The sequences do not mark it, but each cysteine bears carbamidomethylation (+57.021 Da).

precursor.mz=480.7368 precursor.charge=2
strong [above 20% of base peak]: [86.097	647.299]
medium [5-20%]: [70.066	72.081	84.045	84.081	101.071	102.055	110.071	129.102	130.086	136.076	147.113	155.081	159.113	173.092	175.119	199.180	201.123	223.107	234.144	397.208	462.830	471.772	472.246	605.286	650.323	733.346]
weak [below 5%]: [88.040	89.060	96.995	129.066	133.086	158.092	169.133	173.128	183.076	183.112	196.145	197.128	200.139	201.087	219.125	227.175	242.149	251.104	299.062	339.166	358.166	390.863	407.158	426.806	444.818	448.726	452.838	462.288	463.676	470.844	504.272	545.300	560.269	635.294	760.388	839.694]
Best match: EAISYYSK (99%)
Intensity explained: 47% | Bonds covered: 6 of 7 | Protein: Trafficking protein particle complex subunit 9 (Trappc9, Q3U0M1) | Location: 329-336 | Stretches of unproven order: E1-A2
What each peak is: immonium E-H2O = 84.045 | immonium K-NH3 = 84.081 | immonium L/I = 86.097 | a1 = 102.055 | y1-H2O = 129.102 | y1-NH3 = 130.086 | immonium Y = 136.076 | y1 = 147.113 | a2 = 173.092 | b2-H2O = 183.076 | b2 = 201.087 | y2 = 234.144 | y3 = 397.208 | y4 = 560.269 | y5 = 647.299 | y6 = 760.388

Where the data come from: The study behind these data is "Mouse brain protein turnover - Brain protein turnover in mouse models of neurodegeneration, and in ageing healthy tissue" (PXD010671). The sample analysed here came from Mus musculus. Conditions of this sample: medium: heavy lysine (13C6-lysine) diet. Digestion of the proteins employed trypsin. MS instrument: Q Exactive | fragmentation: HCD.